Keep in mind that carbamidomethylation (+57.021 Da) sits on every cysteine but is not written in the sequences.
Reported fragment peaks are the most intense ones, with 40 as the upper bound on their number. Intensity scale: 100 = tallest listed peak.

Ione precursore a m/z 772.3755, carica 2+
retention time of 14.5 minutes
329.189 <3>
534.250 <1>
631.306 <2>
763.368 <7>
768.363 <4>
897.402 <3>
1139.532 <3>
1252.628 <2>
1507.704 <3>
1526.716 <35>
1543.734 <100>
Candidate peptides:
#1 QYLELEHSSQPGR (fairly confident, 90%)
PTMs: none | Molecular formula: C66H102N20O23 | Share of listed intensity explained: 77% | Bonds covered: 7 of 12 | Protein: Amine oxidase (PDIGIT_LOCUS6462, A0A9W4XIQ2) | Location: 47-59 | Neutral mass: 1542.736 Da
Labelled peaks: parent at 1543.734 | parent-H2O²⁺ at 763.368 | y7 at 768.363 | y3 at 329.189 | y8 at 897.402 | y10 at 1139.532 | y11 at 1252.628 | y6 at 631.306 | b4 at 534.250

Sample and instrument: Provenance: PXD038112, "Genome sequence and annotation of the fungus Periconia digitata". The sample originates from Periconia digitata. Recorded for this sample: strain: Y3 (CNCM I-4278); material: mycelium. Protease: trypsin. Tandem mass spectra were obtained on timsTOF Pro.